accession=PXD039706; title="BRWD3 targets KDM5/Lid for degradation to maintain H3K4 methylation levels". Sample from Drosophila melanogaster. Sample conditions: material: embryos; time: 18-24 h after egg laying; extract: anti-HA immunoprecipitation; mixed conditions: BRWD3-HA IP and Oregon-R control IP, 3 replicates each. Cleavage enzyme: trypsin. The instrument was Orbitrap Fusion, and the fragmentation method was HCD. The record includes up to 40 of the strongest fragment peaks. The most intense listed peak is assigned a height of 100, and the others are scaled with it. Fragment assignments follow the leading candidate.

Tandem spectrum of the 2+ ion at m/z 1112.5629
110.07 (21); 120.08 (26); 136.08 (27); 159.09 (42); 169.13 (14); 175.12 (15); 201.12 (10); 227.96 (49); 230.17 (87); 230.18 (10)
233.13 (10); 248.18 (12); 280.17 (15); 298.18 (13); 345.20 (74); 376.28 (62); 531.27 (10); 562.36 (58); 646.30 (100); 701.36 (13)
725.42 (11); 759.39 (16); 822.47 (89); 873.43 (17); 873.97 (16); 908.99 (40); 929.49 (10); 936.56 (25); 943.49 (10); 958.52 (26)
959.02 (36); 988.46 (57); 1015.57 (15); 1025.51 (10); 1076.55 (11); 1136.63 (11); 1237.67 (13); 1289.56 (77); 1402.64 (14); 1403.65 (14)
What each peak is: 376.28 is y1+ +K[+229.1629] | 562.36 is y2+ +W | 725.42 is y3+ +Y | 822.47 is y4+ +P | 345.20 is b1+ +[+229.1629]-D | 531.27 is b2+ +W | 646.30 is b3+ +D | 759.39 is b4+ +L | 873.43 is b5+ +N | 988.46 is b6+ +D | 1289.56 is b8+ +WD | 1402.64 is b9+ +L | 136.08 is imm Y | 159.09 is imm W | 230.17 is cleaved tag | 1403.65 is b9+ M+1
Proposed peptide: [+229.1629]-DWDLNDWDLPYWK[+229.1629]
P(correct): 99%
Modified residues: a TMT 6/10/11-plex tag on the N-terminus and a TMT 6/10/11-plex tag on K13
Mass error: +3.1 ppm
Intensity explained: 64%
Bonds covered: 11 of 12
Source protein: CG7409 (Dmel\CG7409, Q9VSA9)
Protein positions: 24-36
Measured neutral mass: 2223.111 Da
Stretches of unproven order: W7-D8